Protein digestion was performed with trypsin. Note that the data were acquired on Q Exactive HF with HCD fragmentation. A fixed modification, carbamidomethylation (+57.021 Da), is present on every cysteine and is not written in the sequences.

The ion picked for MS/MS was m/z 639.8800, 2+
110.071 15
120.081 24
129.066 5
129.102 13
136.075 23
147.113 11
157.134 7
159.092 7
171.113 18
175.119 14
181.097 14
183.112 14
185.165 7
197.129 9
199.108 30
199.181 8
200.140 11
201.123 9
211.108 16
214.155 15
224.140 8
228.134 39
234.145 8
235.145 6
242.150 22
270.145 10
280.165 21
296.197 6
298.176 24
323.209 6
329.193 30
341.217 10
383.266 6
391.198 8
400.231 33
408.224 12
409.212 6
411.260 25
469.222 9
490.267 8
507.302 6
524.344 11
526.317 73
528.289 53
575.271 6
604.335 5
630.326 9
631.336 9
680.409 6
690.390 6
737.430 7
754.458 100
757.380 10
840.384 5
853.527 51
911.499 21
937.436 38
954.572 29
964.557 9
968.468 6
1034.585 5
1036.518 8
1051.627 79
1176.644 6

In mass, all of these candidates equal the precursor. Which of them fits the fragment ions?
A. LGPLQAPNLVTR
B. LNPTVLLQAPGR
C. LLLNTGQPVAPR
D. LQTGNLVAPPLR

(B)
Matched b and y fragment ions: 2 for A, 10 for B, 1 for C and 2 for D.

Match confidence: 99%
Assignments: int PT-CO = 171.11 | y(1) = 175.12 | int PT-H2O = 181.10 | int TV-H2O = 183.11 | int PT = 199.11 | a(2) = 200.14 | int TV = 201.12 | b(2)-NH3 = 211.11 | int LQ-CO = 214.16 | b(2) = 228.13 | int LQ = 242.15 | int PTV-H2O = 280.17 | int PTV = 298.18 | y(3) = 329.19 | y(4) = 400.23 | b(4)-H2O = 408.22 | b(4)-NH3 = 409.21 | int PTVL = 411.26 | int PTVLL = 524.34 | y(10)++ = 526.32 | y(5) = 528.29 | y(7)-NH3 = 737.43 | y(7) = 754.46 | y(8) = 853.53 | y(9) = 954.57 | y(10) = 1051.63